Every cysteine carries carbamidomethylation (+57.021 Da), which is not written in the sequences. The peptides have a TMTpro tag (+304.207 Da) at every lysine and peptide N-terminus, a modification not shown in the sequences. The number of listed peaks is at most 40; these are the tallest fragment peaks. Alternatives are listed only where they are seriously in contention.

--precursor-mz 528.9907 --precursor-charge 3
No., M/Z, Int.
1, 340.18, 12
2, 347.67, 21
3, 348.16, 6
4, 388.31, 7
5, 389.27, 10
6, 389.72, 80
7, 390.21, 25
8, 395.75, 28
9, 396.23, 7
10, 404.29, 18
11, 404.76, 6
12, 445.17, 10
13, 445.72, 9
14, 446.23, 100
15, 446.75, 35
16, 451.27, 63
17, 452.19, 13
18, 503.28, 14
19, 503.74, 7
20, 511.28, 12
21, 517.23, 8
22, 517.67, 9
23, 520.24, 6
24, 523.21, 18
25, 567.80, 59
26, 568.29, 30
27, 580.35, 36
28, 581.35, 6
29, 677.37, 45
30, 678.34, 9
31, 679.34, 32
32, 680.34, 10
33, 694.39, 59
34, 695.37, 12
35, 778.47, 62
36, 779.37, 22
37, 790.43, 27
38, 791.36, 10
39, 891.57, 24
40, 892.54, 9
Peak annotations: 451.27 [y1], 580.35 [y2], 694.39 [y3], 347.67 [y3^2], 517.67 [y6^2], 679.34 [b3], 778.47 [b4], 389.72 [b4^2], 891.57 [b5], 446.23 [b5^2], 503.28 [b6^2], 567.80 [b7^2], 677.37 [y3-17], 790.43 [y4-17], 404.29 [b1 or y4^2], 452.19 [y1+i], 581.35 [y2+i], 678.34 [y3-17+i], 680.34 [b3+i], 695.37 [y3+i], 779.37 [b4+i], 791.36 [y4-17+i], 892.54 [b5+i]
Match: VFQVLNEK (confidence 99%)
Monoisotopic mass: 1583.9532 Da | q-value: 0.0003 | Protein's organism: Homo sapiens | Measured neutral mass: 1583.950 Da

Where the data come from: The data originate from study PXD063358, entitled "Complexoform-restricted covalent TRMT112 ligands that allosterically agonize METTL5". Species of origin: Homo sapiens. The sample: strain: Ramos; material: cells; extract: streptavidin enrichment of probe-labelled proteins (protein-directed ABPP); method: TMT multiplex, MS3, Orbitrap; multiplexed conditions: DMSO or competitors FWG-1A, FWG-1B, FWG-2A, FWG-2B (50 µM, 3 h) followed by alkyne probes FWG-3A, FWG-3B, FWG-4A, FWG-4B (10 µM, 1 h); fraction: 09. Cleaved with trypsin. For these spectra the fragmentation method was CID. Fragment m/z values are accurate only to about 0.5.